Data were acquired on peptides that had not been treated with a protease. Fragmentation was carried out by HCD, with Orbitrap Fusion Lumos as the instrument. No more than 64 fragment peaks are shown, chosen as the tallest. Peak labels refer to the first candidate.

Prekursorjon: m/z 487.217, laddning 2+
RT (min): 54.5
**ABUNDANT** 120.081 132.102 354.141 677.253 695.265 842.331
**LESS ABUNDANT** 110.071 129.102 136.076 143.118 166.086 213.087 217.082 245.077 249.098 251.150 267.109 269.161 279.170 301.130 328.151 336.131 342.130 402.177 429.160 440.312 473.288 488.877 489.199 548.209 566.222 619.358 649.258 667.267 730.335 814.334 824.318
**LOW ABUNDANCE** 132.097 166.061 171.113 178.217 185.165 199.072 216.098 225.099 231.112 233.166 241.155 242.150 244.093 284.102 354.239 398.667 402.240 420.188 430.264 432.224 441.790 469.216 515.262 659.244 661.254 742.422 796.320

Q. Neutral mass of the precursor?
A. 972.419 Da = 2 × (m/z − 1.00728).

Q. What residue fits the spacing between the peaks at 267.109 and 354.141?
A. Delta = 87.032; match: serine (S) (residue mass 87.032).

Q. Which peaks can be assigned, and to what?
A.
y1	132.10
y2	279.17
b2	267.11
b3	354.14
b5	566.22
b6	695.27
b7	842.33
b2-H2O	249.10
b3-H2O	336.13
b5-H2O	548.21
b6-H2O	677.25
b7-H2O	824.32
a6	667.27
a7	814.33
int PD	213.09
int DE-CO	217.08
int HS	225.10
int DE	245.08
int PDE	342.13
int SPDE	429.16
int PDEF	489.20
imm. H	110.07
imm. F	120.08

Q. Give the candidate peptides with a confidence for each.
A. EHSPDEFI, probability 0.99

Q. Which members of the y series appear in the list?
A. y1 and y2.